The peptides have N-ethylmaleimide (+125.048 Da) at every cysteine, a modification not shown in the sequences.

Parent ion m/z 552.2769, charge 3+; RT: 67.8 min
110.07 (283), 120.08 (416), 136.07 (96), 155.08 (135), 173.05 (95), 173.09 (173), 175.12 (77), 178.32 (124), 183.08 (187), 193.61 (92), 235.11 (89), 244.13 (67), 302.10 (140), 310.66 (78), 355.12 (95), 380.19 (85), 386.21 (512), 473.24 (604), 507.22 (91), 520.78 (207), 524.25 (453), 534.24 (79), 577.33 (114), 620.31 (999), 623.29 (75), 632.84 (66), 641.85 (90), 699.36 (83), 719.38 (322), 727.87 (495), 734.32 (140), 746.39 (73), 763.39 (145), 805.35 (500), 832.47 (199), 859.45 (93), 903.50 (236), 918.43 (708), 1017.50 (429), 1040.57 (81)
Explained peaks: y1 = 175.12, y3 = 386.21, y3 2+ = 193.61, y4 = 473.24, y5 = 620.31, y5 2+ = 310.66, y6 = 719.38, y7 = 832.47, y8 = 903.50, y9 = 1040.57, y9 2+ = 520.78, y10 2+ = 577.33, y11 2+ = 641.85, y12 2+ = 699.36, y13 2+ = 727.87, y14 2+ = 763.39, y11-H2O 2+ = 632.84, b2-H2O = 183.08, b4-H2O = 355.12, b8-H2O = 805.35, b9-H2O = 918.43, b10-H2O = 1017.50, a2 = 173.09, int GD = 173.05, int FS = 235.11, int GDE = 302.10, int EIH = 380.19, imm H = 110.07, imm F = 120.08
Best candidate: EAGDEIHALVFSPNR
Confidence in the match: 99%
Monoisotopic mass: 1653.8111 Da
Precursor mass error: -1.3 ppm
Explained intensity: 84%
Bonds covered: 13 of 14

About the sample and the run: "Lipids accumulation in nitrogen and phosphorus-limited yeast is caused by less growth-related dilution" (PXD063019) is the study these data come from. Organisms in this study: Yarrowia lipolytica and Rhodotorula toruloides. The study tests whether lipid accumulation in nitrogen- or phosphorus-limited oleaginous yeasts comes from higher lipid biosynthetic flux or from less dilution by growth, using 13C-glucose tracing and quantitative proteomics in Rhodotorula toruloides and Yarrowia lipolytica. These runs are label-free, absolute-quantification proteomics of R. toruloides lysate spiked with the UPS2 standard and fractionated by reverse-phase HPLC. Conditions of this sample: strain: IFO0880; material: cells; method: label-free data-dependent acquisition, Orbitrap Fusion Lumos. For digestion, trypsin was used. The method of fragmentation was HCD.